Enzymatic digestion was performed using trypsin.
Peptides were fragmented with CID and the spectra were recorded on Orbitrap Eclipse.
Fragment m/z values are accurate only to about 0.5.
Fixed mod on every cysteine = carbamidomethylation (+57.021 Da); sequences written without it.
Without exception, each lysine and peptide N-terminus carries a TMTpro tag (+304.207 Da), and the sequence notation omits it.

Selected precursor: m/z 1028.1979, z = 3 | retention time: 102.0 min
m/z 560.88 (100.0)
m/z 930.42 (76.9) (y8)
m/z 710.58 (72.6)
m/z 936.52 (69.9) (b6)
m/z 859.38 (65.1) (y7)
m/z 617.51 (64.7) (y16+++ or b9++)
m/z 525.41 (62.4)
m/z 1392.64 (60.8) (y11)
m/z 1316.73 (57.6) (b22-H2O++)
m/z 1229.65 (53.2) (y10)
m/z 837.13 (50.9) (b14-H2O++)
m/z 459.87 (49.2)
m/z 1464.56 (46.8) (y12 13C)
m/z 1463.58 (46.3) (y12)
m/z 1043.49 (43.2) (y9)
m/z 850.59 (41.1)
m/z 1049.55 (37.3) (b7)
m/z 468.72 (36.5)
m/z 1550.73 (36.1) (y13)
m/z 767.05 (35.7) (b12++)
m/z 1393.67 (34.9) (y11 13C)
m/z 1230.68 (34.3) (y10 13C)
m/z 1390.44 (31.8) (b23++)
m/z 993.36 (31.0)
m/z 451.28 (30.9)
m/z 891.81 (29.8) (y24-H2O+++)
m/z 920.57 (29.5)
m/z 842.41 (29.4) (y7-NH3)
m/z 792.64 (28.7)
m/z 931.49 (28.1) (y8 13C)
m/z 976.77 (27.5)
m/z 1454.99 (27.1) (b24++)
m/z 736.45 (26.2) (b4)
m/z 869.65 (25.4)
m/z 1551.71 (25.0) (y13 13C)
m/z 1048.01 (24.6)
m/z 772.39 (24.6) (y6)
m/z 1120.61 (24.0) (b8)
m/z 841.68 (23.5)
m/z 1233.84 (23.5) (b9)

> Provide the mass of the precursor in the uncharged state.
M = (m/z − 1.00728) × 3 = 3081.572 Da.

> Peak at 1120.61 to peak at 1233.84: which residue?
They sit 113.23 apart, and that matches leucine or isoleucine (L/I) (residue mass 113.08).

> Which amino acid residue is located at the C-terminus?
R, arginine.

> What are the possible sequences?
STQDTVIALDALSAYWIASHTTEER
Conf.: confident, 99%